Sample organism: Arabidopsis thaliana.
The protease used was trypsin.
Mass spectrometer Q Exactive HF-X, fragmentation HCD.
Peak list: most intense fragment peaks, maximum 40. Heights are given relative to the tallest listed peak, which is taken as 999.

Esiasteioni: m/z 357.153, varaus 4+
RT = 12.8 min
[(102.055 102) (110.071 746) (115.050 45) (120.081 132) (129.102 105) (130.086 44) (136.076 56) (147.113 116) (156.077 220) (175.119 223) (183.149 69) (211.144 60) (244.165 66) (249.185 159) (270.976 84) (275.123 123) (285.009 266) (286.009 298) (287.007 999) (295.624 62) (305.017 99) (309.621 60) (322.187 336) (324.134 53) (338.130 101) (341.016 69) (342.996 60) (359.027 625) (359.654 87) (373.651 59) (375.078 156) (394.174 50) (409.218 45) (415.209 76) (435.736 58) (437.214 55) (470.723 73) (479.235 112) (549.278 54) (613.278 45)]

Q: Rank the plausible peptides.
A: GGGDHGHGAEGGDFR (99%)

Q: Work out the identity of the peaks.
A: 110.07 imm H | 322.19 y2 | 175.12 y1 | 120.08 imm F | 102.06 imm E | 338.13 b8 2+ | 309.62 b7 2+ | 373.65 b9 2+ | 437.21 y3 | 115.05 b2

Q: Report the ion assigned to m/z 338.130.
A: The peak at m/z 338.130 is assigned to b8 2+, which represents the first 8 residues (GGGDHGHG), charge 2+.

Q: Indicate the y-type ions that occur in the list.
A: y1, y2 and y3.

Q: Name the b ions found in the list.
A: b2, b7, b8 and b9.

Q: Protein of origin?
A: Transmembrane protein (At4g00585, Q8VZT9), residues 2 to 16.